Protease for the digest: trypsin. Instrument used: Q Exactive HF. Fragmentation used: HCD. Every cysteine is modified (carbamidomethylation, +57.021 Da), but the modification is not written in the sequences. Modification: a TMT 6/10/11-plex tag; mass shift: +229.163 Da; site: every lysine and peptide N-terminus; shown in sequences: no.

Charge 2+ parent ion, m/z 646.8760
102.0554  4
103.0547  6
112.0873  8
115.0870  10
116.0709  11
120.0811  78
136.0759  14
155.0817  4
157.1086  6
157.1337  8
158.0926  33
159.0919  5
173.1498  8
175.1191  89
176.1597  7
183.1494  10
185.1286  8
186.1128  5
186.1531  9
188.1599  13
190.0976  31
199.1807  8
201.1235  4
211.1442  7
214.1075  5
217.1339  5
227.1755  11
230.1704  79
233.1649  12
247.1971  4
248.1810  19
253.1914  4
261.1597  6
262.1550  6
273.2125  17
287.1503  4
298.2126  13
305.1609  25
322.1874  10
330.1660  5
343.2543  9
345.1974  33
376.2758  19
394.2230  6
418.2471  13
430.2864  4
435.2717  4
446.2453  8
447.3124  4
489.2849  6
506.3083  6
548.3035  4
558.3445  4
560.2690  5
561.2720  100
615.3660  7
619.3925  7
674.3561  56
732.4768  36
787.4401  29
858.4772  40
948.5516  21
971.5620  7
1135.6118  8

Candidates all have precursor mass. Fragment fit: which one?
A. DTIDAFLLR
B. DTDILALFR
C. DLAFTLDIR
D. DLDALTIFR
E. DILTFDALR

Chosen: B (DTDILALFR). How many b and y ions does each candidate match? 6 for A, 14 for B, 3 for C, 7 for D and 3 for E.

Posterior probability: 99%
Peak annotations: 561.2720 (b3); 175.1191 (y1); 230.1704 (whole tag); 120.0811 (immonium F); 674.3561 (b4); 858.4772 (b6); 732.4768 (y6); 345.1974 (b1); 158.0926 (y1-NH3); 787.4401 (b5); 305.1609 (y2-NH3); 948.5516 (y8); 418.2471 (a2); 298.2126 (int. ILA); 233.1649 (int. LF-CO); 227.1755 (int. IL); 322.1874 (y2); 157.1337 (int. LA-CO); 199.1807 (int. IL-CO); 185.1286 (int. LA); 112.0873 (immonium R-NH3); 446.2453 (b2); 619.3925 (y5); 971.5620 (b7); 506.3083 (y4); 261.1597 (int. LF); 157.1086 (y1-H2O); 489.2849 (y4-NH3); 330.1660 (int. TDI); 435.2717 (y3)